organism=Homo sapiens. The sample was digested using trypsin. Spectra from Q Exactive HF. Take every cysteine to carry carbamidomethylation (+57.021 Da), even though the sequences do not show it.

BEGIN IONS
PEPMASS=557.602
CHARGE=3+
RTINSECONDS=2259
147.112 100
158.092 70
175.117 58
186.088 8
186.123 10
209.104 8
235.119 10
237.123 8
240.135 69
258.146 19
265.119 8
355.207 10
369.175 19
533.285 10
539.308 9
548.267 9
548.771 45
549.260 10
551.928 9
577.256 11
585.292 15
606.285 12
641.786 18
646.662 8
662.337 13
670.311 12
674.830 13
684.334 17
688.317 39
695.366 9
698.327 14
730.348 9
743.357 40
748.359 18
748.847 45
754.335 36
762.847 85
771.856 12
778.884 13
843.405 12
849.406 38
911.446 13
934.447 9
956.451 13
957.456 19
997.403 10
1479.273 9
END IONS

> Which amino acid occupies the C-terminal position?
K, that is, lysine.

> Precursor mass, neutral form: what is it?
The value is 1669.784 Da, the product of (m/z − 1.00728) and 3.

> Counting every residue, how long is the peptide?
Number of residues: 13.

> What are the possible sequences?
NAHREEMERELEK (confidence 0.99)

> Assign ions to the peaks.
{"y1": 147.112, "y10 2+": 674.830, "y11 2+": 743.357, "y12 2+": 778.884, "b2": 186.088, "b6 2+": 369.175, "b8": 997.403, "b9 2+": 577.256, "b10 2+": 641.786, "b11 2+": 698.327, "b12 2+": 762.847, "y2-H2O": 258.146, "b12-NH3 2+": 754.335, "a2": 158.092, "parent-NH3 3+": 551.928, "AH internal": 209.104}

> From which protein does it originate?
Myosin phosphatase Rho-interacting protein (MPRIP, Q6WCQ1), residues 777 to 789.